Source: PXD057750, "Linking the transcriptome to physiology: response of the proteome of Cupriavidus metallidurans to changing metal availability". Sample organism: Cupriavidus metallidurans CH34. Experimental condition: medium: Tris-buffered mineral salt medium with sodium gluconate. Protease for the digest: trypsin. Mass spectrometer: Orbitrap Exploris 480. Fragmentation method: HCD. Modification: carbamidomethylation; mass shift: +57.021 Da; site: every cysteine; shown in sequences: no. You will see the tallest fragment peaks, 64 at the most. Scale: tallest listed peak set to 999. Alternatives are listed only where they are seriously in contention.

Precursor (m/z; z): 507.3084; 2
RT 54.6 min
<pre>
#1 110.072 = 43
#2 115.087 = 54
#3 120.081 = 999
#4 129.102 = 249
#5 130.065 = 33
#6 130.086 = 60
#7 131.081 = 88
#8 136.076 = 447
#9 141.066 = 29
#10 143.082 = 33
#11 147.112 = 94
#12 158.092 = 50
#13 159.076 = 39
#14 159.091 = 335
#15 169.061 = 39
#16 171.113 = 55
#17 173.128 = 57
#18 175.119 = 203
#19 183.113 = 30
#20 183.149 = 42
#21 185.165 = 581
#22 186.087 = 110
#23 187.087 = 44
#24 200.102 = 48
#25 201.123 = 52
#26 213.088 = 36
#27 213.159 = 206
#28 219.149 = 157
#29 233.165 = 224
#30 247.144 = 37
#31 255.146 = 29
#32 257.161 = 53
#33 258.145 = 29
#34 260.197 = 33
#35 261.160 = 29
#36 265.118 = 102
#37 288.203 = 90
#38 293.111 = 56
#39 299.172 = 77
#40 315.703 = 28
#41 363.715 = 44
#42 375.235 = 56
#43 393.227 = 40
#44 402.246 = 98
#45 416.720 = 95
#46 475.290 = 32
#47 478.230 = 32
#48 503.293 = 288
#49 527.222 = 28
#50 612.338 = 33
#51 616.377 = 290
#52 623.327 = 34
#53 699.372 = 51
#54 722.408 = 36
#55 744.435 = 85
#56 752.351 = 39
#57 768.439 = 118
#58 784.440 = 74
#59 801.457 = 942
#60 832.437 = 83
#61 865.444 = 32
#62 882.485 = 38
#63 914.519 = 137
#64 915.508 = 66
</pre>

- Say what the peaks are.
  175.12 = y1+ +R, 402.25 = y4+ +GAV, 503.29 = y5+ +T, 616.38 = y6+ +L, 744.44 = y7+ +Q, 801.46 = y8+ +G, 213.16 = b2+ +VL, 158.09 = y1-NH3+, 257.16 = y2-NH3+, 363.72 = y7-H2O++, 185.17 = a2+, 299.17 = int(LGQ)

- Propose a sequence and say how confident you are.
  VLGQLTGAVR
Conf.: secure
Not ruled out: -

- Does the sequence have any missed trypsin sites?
  No missed sites.